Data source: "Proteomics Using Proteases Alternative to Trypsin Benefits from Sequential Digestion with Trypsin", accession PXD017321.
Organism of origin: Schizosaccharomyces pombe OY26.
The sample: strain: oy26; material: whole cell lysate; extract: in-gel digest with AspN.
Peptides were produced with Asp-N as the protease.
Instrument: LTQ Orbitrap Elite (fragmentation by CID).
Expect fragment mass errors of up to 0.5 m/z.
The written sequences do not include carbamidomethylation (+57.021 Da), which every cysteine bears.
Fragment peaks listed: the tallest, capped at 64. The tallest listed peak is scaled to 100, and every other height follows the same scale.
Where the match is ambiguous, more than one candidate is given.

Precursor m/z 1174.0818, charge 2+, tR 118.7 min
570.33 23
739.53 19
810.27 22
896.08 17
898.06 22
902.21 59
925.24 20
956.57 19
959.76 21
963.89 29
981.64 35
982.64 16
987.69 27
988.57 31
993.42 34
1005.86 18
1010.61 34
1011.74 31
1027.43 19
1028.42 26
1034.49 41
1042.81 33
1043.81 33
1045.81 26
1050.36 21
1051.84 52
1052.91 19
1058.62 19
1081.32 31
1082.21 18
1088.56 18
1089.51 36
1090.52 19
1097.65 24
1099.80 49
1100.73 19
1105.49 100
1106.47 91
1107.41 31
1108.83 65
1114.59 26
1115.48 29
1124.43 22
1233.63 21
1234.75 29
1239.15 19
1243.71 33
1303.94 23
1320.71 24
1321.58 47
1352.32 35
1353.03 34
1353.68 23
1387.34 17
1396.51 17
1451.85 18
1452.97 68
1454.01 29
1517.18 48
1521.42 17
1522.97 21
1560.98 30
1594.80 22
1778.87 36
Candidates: {"DLNNIWASLSKPEGFENSVIN": "high"}
Modified residues: none; Monoisotopic mass: 2346.1492 Da; Error: -0.1 ppm; Share of listed intensity explained: 18%; Backbone bonds with an ion: 4 of 20; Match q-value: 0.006; Protein: Protein sey1 (sey1, Q9UTE0); Position in protein: 186-206; Neutral mass: 2346.149 Da
Identified fragments:
570.33 23 b5
739.53 19 b6-NH3
810.27 22 b7-NH3
896.08 17 unknown
898.06 22 unknown
902.21 59 unknown
925.24 20 unknown
956.57 19 unknown
959.76 21 unknown
963.89 29 unknown
981.64 35 unknown
982.64 16 unknown
987.69 27 unknown
988.57 31 unknown
993.42 34 unknown
1005.86 18 unknown
1010.61 34 b9-NH3
1011.74 31 unknown
1027.43 19 b9
1028.42 26 unknown
1034.49 41 unknown
1042.81 33 unknown
1043.81 33 unknown
1045.81 26 unknown
1050.36 21 unknown
1051.84 52 unknown
1052.91 19 unknown
1058.62 19 unknown
1081.32 31 unknown
1082.21 18 unknown
1088.56 18 y10-NH3
1089.51 36 unknown
1090.52 19 unknown
1097.65 24 b10-NH3
1099.80 49 unknown
1100.73 19 unknown
1105.49 100 y10
1106.47 91 unknown
1107.41 31 unknown
1108.83 65 unknown
1114.59 26 b10
1115.48 29 unknown
1124.43 22 unknown
1233.63 21 y11
1234.75 29 unknown
1239.15 19 unknown
1243.71 33 unknown
1303.94 23 unknown
1320.71 24 y12
1321.58 47 unknown
1352.32 35 unknown
1353.03 34 unknown
1353.68 23 unknown
1387.34 17 unknown
1396.51 17 unknown
1451.85 18 b13-NH3
1452.97 68 unknown
1454.01 29 unknown
1517.18 48 unknown
1521.42 17 unknown
1522.97 21 unknown
1560.98 30 unknown
1594.80 22 unknown
1778.87 36 unknown